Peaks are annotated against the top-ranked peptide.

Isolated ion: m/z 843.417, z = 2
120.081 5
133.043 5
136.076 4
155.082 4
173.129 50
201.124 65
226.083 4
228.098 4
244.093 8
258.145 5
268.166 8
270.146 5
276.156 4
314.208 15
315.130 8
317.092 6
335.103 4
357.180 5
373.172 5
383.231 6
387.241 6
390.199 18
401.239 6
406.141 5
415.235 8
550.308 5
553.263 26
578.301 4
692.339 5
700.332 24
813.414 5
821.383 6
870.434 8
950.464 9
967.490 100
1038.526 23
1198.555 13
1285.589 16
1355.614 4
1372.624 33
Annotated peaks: 120.081 (imm F); 133.043 (imm C(cam)); 136.076 (imm Y); 155.082 (internal PG); 173.129 (a2); 201.124 (b2); 226.083 (internal NE-H2O); 244.093 (internal NE); 258.145 (y2-H2O); 268.166 (internal PGL); 276.156 (y2); 314.208 (b3); 317.092 (internal SSC[+57.0215]-H2O); 335.103 (internal SSC[+57.0215]); 373.172 (y3-NH3); 383.231 (b4-H2O); 390.199 (y3); 401.239 (b4); 406.141 (internal SSC[+57.0215]A); 415.235 (internal PGLF); 553.263 (y4); 578.301 (internal PGLFY); 692.339 (internal PGLFYN); 700.332 (y5); 813.414 (y6); 870.434 (y7); 950.464 (y8-NH3); 967.490 (y8); 1038.526 (y9); 1198.555 (y10); 1285.589 (y11); 1372.624 (y12)
Call: SLISSC[+57.0215]APGLFYNEK, 0.99
Modifications: carbamidomethylation on C6
Chemical formula: C75H116N18O24S
Share of listed intensity explained: 92%

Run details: Digestion of the proteins employed trypsin. The fragments were produced by HCD.